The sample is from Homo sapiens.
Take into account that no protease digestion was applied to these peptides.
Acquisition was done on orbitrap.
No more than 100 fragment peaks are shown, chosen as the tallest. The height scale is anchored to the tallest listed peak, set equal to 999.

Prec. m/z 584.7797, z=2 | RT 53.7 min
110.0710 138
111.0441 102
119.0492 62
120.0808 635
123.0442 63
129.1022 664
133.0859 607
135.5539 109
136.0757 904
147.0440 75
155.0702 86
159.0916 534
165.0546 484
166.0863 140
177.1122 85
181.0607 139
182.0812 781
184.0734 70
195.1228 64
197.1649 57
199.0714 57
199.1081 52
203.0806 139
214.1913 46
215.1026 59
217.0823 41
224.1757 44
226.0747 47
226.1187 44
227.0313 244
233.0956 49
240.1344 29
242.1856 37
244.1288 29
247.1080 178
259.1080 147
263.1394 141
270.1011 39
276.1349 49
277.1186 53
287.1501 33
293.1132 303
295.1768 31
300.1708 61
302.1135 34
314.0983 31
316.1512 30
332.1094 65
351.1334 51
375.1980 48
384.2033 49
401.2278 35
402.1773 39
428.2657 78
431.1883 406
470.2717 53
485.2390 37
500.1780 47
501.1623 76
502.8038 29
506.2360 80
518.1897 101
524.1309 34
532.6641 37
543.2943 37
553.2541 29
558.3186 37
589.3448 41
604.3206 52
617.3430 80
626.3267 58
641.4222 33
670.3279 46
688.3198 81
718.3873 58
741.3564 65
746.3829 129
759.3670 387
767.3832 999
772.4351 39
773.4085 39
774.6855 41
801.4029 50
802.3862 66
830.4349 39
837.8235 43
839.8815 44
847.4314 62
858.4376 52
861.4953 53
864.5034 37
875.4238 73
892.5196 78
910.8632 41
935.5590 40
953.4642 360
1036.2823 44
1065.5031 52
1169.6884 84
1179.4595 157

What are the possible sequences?
1. KLWDTDVEY - 0.99

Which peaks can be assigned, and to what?
  182.0812 y1
  242.1856 b2
  428.2657 b3
  543.2943 b4
  759.3670 b6
  858.4376 b7
  293.1132 y2-H2O
  224.1757 b2-H2O
  626.3267 b5-H2O
  741.3564 b6-H2O
  485.2390 b8-H2O^2+
  214.1913 a2
  830.4349 a7
  314.0983 internal DTD-H2O
  316.1512 internal TDV
  332.1094 internal DTD
  518.1897 internal WDTD
  136.0757 imm Y
  159.0916 imm W

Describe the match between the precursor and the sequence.
The mass error is 0.0 ppm, as the calculated m/z is 584.7797.